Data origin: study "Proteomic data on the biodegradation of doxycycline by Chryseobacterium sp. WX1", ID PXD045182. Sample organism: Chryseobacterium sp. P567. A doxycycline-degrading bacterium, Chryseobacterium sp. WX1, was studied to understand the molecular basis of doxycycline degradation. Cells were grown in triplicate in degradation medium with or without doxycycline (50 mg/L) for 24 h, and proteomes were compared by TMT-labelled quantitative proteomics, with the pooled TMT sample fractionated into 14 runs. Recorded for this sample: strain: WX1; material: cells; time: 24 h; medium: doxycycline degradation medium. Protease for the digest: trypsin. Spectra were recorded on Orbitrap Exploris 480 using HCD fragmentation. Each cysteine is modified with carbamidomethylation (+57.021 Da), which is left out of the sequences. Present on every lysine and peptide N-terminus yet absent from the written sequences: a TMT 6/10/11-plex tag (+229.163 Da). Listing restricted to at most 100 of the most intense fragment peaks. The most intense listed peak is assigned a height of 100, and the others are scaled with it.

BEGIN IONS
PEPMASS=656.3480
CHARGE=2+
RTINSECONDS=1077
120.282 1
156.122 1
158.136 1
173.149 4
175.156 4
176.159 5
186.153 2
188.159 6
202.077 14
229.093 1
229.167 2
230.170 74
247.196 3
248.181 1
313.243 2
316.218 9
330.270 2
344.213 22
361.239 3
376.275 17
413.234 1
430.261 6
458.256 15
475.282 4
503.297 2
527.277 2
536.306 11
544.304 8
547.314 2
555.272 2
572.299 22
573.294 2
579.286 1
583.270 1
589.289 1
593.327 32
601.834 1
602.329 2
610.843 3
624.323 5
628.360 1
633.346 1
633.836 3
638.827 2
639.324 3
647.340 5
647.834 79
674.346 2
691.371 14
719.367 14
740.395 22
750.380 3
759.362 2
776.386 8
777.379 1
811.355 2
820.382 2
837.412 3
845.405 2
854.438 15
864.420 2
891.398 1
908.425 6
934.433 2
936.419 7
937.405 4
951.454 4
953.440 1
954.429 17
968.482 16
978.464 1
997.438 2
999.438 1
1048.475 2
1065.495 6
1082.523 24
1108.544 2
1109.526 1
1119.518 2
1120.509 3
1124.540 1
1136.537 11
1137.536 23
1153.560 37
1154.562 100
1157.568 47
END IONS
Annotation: 376.28 is y1, 536.31 is y2, 593.33 is y3, 740.40 is y4, 854.44 is y5, 968.48 is y6, 344.21 is b1, 458.26 is b2, 572.30 is b3, 719.37 is b4, 776.39 is b5, 936.42 is b6, 837.41 is y5-NH3, 951.45 is y6-NH3, 555.27 is b3-NH3, 759.36 is b5-NH3, 316.22 is a1, 430.26 is a2, 544.30 is a3, 691.37 is a4, 908.43 is a6, 647.34 is parent-H2O++, 647.83 is parent-NH3++, 230.17 is whole tag
Matches:
* NNNFGCK - 99%
Chemical formula: C50[13C]8H92N14[15N]2O16S
Monoisotopic mass: 1310.6807 Da
Bond coverage: 6 of 6
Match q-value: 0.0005
Source protein: Nucleotidyltransferase family protein (EG352_16340, A0AAD1DWH6)